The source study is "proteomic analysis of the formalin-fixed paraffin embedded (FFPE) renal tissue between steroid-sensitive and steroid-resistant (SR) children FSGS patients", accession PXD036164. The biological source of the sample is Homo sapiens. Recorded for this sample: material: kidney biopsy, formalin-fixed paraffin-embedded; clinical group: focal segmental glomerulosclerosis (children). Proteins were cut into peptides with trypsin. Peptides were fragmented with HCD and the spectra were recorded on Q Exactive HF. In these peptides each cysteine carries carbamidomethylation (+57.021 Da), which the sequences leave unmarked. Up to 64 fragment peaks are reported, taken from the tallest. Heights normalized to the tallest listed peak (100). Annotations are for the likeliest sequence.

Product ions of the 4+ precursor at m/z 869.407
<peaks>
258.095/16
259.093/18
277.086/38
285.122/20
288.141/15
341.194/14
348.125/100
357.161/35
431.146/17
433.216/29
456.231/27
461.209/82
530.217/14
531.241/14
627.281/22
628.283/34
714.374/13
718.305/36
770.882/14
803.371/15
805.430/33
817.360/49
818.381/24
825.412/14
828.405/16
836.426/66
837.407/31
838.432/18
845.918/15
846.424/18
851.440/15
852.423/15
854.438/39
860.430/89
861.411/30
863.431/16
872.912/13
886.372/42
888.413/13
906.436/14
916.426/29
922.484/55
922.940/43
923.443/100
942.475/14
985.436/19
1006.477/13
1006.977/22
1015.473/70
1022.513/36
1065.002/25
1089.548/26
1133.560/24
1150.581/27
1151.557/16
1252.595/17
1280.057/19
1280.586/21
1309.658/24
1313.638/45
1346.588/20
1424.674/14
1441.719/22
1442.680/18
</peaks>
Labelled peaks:
  259.093 internal-EE
  277.086 b2
  288.141 y5-NH3²⁺
  341.194 y3
  348.125 b3
  357.161 internal-PCV
  456.231 internal-PCVV
  461.209 b4
  770.882 y13²⁺
  817.360 b7
  828.405 y14²⁺
  836.426 y7
  906.436 y8-NH3
  916.426 b8
  923.443 y8
  1006.477 y17-H2O²⁺
  1006.977 y17-NH3²⁺
  1015.473 y17²⁺
  1022.513 y9
  1065.002 y18²⁺
  1133.560 y10-NH3
  1150.581 y10
  1280.057 y22²⁺
  1313.638 y11
  1424.674 y12-NH3
  1441.719 y12
Hits:
#1 M[+15.9949]EAIPCVVGDEEVWTSDVQYQVSPFNHGHK (secure)
Modified residues: oxidation on M1
Calculated monoisotopic mass: 3473.5656 Da
Protein match: Delta-1-pyrroline-5-carboxylate dehydrogenase, mitochondrial (ALDH4A1, P30038)
Neutral mass: 3473.599 Da